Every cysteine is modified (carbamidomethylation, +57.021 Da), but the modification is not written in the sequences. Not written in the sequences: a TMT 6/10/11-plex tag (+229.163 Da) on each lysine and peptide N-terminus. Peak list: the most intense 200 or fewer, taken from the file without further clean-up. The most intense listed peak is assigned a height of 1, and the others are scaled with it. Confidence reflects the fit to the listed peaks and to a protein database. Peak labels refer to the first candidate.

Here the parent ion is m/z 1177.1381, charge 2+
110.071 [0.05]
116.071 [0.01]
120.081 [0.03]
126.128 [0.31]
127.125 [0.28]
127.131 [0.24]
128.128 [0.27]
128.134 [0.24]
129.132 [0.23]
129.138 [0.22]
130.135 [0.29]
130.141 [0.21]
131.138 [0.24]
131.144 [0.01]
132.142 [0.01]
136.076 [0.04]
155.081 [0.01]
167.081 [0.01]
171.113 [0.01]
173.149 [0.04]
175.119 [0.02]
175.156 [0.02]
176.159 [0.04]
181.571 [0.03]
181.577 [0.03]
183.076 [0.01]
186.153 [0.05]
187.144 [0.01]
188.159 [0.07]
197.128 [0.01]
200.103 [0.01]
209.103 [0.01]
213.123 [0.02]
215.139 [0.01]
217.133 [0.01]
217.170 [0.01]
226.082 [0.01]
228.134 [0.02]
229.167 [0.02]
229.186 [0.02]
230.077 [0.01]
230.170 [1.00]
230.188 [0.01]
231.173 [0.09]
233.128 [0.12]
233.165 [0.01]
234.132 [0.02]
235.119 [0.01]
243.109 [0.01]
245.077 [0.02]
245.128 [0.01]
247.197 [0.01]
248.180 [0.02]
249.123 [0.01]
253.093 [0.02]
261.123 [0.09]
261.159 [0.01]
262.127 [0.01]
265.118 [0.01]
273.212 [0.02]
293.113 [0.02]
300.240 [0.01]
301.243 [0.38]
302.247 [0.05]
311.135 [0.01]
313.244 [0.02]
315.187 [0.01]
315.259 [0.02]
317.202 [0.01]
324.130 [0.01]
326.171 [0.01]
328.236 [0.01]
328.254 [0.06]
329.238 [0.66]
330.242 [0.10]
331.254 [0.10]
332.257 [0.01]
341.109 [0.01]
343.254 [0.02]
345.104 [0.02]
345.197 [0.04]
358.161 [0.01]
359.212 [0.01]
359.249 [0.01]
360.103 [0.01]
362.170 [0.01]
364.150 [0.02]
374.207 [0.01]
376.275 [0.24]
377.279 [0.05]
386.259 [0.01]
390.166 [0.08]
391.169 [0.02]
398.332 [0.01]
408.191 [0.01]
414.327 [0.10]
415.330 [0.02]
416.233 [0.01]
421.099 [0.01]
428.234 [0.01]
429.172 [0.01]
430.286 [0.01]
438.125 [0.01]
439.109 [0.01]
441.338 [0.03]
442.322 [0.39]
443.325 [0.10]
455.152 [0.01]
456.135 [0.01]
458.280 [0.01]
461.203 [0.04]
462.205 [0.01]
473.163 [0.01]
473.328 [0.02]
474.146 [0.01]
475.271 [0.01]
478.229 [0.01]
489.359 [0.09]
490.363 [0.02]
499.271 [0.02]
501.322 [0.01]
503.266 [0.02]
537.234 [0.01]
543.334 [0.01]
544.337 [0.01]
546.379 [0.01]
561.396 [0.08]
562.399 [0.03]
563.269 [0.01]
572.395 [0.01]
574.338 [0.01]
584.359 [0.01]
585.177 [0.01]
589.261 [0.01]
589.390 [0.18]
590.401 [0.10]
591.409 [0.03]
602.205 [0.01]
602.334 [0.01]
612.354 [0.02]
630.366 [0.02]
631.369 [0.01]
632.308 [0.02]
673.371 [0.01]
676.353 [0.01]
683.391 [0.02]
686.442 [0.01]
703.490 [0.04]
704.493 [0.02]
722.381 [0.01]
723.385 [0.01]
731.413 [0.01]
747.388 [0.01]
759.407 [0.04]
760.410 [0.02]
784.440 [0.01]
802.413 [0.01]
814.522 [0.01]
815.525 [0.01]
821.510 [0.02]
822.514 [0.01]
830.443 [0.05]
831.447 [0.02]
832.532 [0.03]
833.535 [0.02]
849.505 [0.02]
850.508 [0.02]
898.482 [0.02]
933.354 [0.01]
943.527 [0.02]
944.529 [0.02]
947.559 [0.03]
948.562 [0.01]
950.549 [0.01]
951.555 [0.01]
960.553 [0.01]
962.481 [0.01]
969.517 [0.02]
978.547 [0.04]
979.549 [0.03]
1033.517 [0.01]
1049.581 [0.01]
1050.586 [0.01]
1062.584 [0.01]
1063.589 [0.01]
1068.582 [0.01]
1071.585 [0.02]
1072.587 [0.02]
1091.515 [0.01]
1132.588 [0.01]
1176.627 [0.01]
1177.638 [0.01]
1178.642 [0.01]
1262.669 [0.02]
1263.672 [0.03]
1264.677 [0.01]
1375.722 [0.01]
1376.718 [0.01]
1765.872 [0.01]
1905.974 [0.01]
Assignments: 230.170 -> cleaved tag, 329.238 -> b1, 442.322 -> b2, 301.243 -> a1, 126.128 -> reporter, 130.135 -> reporter, 127.125 -> reporter, 128.128 -> reporter, 127.131 -> reporter, 131.138 -> reporter, 376.275 -> y1, 128.134 -> reporter, 129.132 -> reporter, 129.138 -> reporter, 130.141 -> reporter, 589.390 -> b3, 233.128 -> int PY-CO, 330.242 -> b1 M+1, 443.325 -> b2 M+1, 414.327 -> a2, 590.401 -> y3, 261.123 -> int PY, 231.173 -> cleaved tag M+1, 489.359 -> y2, 390.166 -> int PYE, 561.396 -> a3, 302.247 -> a1 M+1, 377.279 -> y1 M+1, 461.203 -> int PYEA, 703.490 -> y4, 136.076 -> imm Y, 978.547 -> b6, 120.081 -> imm F, 832.532 -> y5, 947.559 -> y6, 979.549 -> b6 M+1, 562.399 -> a3 M+1, 591.409 -> y3 M+1, 704.493 -> y4 M+1, 245.077 -> int DE, 849.505 -> b5, 391.169 -> int PYE M+1, 415.330 -> a2 M+1, 293.113 -> int YE, 490.363 -> y2 M+1, 364.150 -> int YEA, 850.508 -> b5 M+1, 833.535 -> y5 M+1, 821.510 -> a5, 345.104 -> int NDD, 234.132 -> int PY-CO M+1, 1050.586 -> b7 M+1, 814.522 -> y5-H2O, 462.205 -> int PYEA M+1, 200.103 -> int AQ, 1049.581 -> b7, 948.562 -> y6 M+1, 262.127 -> int PY M+1, 589.261 -> int PYEAQ, 217.133 -> int FP-CO, 1062.584 -> y7, 474.146 -> int NDDE, 537.234 -> int FPYE, 951.555 -> a6 M+1, 950.549 -> a6, 132.142 -> reporter M+1, 245.128 -> int FP, 230.077 -> int ND, 822.514 -> a5 M+1, 360.103 -> int DDE, 686.442 -> b4, 572.395 -> y3-H2O, 815.525 -> y5-H2O M+1, 408.191 -> int FPY, 1063.589 -> y7 M+1, 261.159 -> int IF, 131.144 -> reporter, 233.165 -> int IF-CO, 429.172 -> int AQND, 359.249 -> y1-NH3, 215.139 -> int LT, 1375.722 -> y10, 1376.718 -> y10 M+1, 473.163 -> int QNDD, 187.144 -> int LT-CO, 265.118 -> int YE-CO, 358.161 -> int DEL, 243.109 -> int QN, 197.128 -> int LT-H2O
First choice: VIFPYEAQNDDELTIK [very high, 99%]
Modifications: only the fixed ones
Formula: C102[13C]8H171N21[15N]2O33
Calculated monoisotopic mass: 2352.2619 Da
Matched intensity: 80%
Bond coverage: 14 of 15
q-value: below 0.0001
Neutral mass: 2352.262 Da

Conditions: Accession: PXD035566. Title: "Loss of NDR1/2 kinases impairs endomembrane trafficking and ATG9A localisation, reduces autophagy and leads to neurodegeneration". Species sampled: Mus musculus. Sample conditions: strain: C57BL/6J background; material: hippocampus; time: postnatal day 20; extract: total proteome (phospho-enrichment flow-through), high-pH reversed-phase fraction; tmt mix: 5 control and 5 Ndr1/2 double knockout hippocampi; fraction: high-pH fraction 4. The proteins were cleaved with trypsin. The measurements used Orbitrap Eclipse as the mass spectrometer and HCD for fragmentation.